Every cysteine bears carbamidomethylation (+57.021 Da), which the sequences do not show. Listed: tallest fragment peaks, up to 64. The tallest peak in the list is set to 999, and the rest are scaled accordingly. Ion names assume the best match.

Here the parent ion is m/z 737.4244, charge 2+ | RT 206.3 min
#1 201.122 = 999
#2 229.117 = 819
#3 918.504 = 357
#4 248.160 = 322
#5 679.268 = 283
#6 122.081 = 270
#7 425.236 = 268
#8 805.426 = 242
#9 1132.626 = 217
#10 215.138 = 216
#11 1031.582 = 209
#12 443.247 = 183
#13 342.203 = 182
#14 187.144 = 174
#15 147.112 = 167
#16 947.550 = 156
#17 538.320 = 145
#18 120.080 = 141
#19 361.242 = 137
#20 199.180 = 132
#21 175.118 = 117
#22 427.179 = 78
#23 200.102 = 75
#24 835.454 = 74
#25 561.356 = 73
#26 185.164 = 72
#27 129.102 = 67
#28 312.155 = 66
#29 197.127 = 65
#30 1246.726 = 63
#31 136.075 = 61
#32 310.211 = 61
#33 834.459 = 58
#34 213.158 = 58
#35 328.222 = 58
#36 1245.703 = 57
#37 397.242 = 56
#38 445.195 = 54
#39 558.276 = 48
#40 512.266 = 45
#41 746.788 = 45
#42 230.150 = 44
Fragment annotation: 129.102 (y1-H2O), 147.112 (y1), 187.144 (LT-CO internal), 197.127 (LT-H2O internal), 201.122 (a2), 215.138 (LT internal), 229.117 (b2), 230.150 (y2-H2O), 248.160 (y2), 310.211 (ILT-H2O internal), 328.222 (ILT internal), 342.203 (b3), 361.242 (y3), 425.236 (b4-H2O), 443.247 (b4), 538.320 (b5-H2O), 561.356 (y5), 805.426 (y7), 918.504 (y8), 1031.582 (y9), 1132.626 (y10)
Interpretation: DILTLLDESLITK 0.99
PTMs: none; Chemical formula: C66H116N14O23; Precursor error: +0.3 ppm; Bond coverage: 9 of 12; Measured neutral mass: 1472.834 Da; Order taken from the database: D1-I2, D7-E8, S9-L10

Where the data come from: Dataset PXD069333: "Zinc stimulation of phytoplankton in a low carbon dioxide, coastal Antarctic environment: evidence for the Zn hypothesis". Sample details: organism: marine phytoplankton community (marine metagenome); material: seawater particulate biomass on GFF filter; setting: coastal Antarctic surface ocean, shipboard incubation. Protein cleavage by trypsin. Analysis was carried out on Orbitrap Fusion.